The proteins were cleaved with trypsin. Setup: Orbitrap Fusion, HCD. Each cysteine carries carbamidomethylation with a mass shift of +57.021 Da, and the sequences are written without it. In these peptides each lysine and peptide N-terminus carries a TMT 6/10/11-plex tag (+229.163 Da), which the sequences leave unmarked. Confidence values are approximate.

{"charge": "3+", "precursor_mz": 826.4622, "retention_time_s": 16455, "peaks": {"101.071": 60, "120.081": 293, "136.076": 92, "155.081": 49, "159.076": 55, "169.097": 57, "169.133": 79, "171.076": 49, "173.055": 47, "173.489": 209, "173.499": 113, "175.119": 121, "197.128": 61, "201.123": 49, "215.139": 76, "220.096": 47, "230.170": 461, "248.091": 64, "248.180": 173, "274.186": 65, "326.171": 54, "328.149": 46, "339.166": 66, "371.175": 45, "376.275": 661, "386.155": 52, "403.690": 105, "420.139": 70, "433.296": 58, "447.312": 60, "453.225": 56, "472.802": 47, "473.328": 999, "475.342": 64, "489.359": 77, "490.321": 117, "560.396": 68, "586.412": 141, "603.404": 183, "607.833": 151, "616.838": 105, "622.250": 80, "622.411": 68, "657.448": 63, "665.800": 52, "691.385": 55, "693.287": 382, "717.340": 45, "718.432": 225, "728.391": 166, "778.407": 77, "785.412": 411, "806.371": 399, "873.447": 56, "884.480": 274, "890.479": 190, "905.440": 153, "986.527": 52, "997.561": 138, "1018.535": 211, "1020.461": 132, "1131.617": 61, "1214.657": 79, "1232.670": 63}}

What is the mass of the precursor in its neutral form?
2476.365 Da; that is (m/z − 1.00728) times 3.

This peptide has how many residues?
18 residues in total.

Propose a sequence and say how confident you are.
- LFLDGDQLTLADCSLLPK, probability 99%

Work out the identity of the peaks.
- 376.275: y1 +K
- 473.328: y2 +P
- 586.412: y3 +L
- 490.321: b2 +LF
- 603.404: b3 +L
- 718.432: b4 +D
- 890.479: b6 +GD
- 1018.535: b7 +Q
- 1131.617: b8 +L
- 1232.670: b9 +T
- 1214.657: b9-H2O
- 101.071: imm Q
- 120.081: imm F
- 230.170: tag ion

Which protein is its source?
Chloride intracellular channel protein (CLIC2, A0A8W4FPB8), residues 200 to 217.

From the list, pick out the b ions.
b2, b3, b4, b6, b7, b8 and b9.

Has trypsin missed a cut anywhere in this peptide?
Missed sites: 0.